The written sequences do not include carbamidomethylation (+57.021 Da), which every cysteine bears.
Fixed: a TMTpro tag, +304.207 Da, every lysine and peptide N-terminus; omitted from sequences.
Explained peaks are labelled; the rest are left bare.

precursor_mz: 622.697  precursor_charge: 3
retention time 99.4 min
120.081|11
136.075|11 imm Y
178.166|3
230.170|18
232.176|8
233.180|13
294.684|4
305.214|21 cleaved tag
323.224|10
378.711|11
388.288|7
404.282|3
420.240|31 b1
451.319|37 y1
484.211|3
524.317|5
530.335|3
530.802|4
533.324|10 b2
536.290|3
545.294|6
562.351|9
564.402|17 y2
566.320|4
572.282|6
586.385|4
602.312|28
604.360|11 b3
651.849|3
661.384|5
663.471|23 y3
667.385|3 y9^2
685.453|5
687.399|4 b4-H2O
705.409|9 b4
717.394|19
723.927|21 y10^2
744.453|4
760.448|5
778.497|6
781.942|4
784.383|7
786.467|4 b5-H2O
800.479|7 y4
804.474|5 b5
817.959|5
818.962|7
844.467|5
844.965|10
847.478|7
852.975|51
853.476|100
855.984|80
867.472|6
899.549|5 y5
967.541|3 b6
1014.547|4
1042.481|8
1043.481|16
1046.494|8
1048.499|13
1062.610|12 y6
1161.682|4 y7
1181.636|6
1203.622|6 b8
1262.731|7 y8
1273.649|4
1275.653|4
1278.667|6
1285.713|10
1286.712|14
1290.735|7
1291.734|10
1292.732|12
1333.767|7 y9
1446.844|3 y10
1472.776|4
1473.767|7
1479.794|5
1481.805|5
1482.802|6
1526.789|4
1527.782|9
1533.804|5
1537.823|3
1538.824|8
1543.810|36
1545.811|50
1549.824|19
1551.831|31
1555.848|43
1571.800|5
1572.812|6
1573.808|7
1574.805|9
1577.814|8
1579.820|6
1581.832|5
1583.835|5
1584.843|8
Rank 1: DLATVYVDVLK with a sodium ion in place of a proton (+21.982 Da) (unlocalised)
Posterior probability: 0.90
Could also be: -
Source protein: Apolipoprotein A-I (APOA1, P02647)
Location: 37-47
Measured neutral mass: 1865.069 Da

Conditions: This one is from Homo sapiens. Protease used: trypsin. The fragmentation method was HCD, and the measurements were made on Orbitrap Exploris 480.